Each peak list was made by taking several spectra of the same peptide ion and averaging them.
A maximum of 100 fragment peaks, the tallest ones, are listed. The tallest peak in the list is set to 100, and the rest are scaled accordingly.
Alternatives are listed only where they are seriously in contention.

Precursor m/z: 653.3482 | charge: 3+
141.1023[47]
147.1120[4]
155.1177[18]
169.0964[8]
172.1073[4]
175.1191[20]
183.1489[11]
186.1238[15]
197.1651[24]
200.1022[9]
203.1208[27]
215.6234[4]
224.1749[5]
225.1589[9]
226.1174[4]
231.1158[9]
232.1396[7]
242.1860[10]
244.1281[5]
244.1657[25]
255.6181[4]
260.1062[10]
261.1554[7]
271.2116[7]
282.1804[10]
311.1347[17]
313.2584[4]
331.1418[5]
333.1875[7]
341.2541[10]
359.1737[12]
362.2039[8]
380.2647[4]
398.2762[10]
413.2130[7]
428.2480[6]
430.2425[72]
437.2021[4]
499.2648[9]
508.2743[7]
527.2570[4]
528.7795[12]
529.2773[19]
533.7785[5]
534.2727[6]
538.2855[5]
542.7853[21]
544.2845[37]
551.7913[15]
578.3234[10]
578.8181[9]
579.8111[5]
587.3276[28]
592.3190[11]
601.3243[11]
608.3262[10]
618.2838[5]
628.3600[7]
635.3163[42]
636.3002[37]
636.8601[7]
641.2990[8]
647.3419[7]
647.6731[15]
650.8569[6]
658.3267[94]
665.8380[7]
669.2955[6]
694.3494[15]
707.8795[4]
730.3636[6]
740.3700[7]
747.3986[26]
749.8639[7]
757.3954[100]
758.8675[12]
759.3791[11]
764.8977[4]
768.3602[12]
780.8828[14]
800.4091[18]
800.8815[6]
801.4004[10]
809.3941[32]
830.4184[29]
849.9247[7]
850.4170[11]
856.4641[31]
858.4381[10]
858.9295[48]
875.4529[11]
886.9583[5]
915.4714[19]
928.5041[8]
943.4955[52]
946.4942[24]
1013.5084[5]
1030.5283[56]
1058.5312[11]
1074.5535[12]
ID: K(cam)IVTEGDKSSVVNNPTGR
Estimated confidence: 45%
Next best: (cam)-KIVTEGDKSSVVNNPTGR - 20%; KIVTEGD(cam)KSSVVNNPTGR - 20%
The doubt is over which residue is modified.
From protein: Stationary-phase-induced ribosome-associated protein (sra, P68191)
Species: Escherichia coli
Annotation, assuming the first:
b2-H2O++: 141.10
y1: 175.12
y4++: 215.62
y2: 232.14
internal DK: 244.13
a2: 271.21
b2-NH3: 282.18
y3: 333.19
b3-H2O: 380.26
b3: 398.28
y4-NH3: 413.21
y4: 430.24
b9-H2O++: 499.26
b9++: 508.27
y5-NH3: 527.26
b10-H2O++: 542.79
y5: 544.28
b10++: 551.79
y11++: 579.81
b11-H2O++: 592.32
b11++: 601.32
b5: 628.36
y6-NH3: 641.30
precursor-H2O+++: 647.34
precursor-NH3+++: 647.67
b12++: 650.86
y6: 658.33
y13++: 665.84
b13++: 707.88
y14++: 730.36
y7-NH3: 740.37
y7: 757.40
b14++: 764.90
y15++: 780.88
b7: 800.41
b7 isotope: 801.40
y16++: 830.42
y8: 856.46
y17++: 886.96
b8: 928.50
y9: 943.50
y10-NH3: 1013.51
y10: 1030.53

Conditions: Sampled organism(s): Escherichia coli. Fragment ions were generated by HCD.